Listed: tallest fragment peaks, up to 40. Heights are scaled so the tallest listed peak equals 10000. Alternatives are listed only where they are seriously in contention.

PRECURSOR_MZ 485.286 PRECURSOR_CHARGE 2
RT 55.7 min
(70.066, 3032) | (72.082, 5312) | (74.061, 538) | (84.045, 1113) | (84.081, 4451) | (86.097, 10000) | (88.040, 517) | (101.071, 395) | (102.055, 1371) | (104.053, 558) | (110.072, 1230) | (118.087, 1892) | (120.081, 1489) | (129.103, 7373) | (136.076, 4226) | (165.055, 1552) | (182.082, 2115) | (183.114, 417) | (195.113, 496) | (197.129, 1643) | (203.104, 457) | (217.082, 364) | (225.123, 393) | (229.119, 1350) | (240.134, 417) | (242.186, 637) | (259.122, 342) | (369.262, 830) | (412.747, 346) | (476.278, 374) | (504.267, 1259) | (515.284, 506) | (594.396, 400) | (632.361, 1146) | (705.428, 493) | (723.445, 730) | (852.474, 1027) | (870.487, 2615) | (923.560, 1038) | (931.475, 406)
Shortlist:
* (pyro)-QLLKKEEV | 0.99
PTMs: cyclisation to pyroglutamate on the N-terminus
Elemental formula: C44H76N10O14
Bond coverage: 6 of 7
Protein: Ubiquitin carboxyl-terminal hydrolase 1 (USP1, O94782)
Matched peaks: [(72.082, "Imm-V"), (84.045, "a1"), (84.081, "Imm-K-NH3"), (86.097, "Imm-L/I"), (101.071, "Imm-Q"), (102.055, "Imm-E"), (118.087, "y1"), (197.129, "a2"), (225.123, "b2"), (229.119, "y2-H2O"), (242.186, "internal LK"), (476.278, "parent-H2O^2"), (504.267, "y4"), (515.284, "internal KKEE"), (594.396, "b5"), (632.361, "y5"), (705.428, "b6-H2O"), (723.445, "b6"), (852.474, "b7")]

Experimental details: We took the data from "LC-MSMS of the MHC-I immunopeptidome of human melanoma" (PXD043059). Sample source (organism): Homo sapiens. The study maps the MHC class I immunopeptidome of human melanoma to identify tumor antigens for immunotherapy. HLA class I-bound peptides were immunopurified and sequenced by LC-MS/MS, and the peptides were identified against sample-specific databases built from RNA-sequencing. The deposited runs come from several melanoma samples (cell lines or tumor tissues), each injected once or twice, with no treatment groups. Recorded for this sample: extract: MHC class I immunoprecipitated peptides. The workflow contained no protease digestion step. Spectra from orbitrap.